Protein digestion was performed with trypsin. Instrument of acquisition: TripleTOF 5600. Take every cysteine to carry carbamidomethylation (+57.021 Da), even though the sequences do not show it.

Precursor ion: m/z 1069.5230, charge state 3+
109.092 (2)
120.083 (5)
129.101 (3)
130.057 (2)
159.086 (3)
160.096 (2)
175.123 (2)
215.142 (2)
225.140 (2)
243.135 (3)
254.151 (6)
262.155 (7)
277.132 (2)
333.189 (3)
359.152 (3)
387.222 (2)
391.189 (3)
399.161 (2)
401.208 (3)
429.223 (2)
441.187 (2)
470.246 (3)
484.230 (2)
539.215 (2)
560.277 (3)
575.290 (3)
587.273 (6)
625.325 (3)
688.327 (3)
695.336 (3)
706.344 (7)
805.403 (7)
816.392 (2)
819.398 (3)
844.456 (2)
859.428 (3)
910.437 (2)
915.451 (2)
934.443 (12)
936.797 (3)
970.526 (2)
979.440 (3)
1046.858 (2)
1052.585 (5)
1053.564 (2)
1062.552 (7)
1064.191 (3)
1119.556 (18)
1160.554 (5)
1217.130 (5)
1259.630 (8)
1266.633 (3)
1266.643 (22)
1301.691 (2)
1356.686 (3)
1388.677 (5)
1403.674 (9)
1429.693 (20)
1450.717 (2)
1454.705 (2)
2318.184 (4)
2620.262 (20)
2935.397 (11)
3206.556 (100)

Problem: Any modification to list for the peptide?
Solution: No modification to report.

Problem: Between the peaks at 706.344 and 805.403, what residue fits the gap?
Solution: Observed 99.059, residue mass 99.068, matched to valine (V).

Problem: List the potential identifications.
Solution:
1) ASIEWTSDKAAVELFEYFGKEVSEVESR (prob. 0.99)

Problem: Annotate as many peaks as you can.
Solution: [(120.083, "imm F"), (243.135, "internal-IE"), (254.151, "b3-H2O+"), (262.155, "y2+"), (333.189, "internal-FGK"), (391.189, "y3+"), (401.208, "b4+"), (560.277, "y10++"), (587.273, "b5+"), (688.327, "b6+"), (706.344, "y6+"), (805.403, "y7+"), (816.392, "b15-NH3++"), (934.443, "y8+"), (1062.552, "y9+"), (1119.556, "y10+"), (1160.554, "b11+"), (1259.630, "b12+"), (1266.633, "y11+"), (1388.677, "b13+"), (1403.674, "y24++"), (1429.693, "y12+"), (2620.262, "y23+"), (2935.397, "y25+"), (3206.556, "precursor+")]

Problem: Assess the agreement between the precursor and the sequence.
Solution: The calculated m/z equals 1069.5225; accordingly, the error equals +0.5 ppm.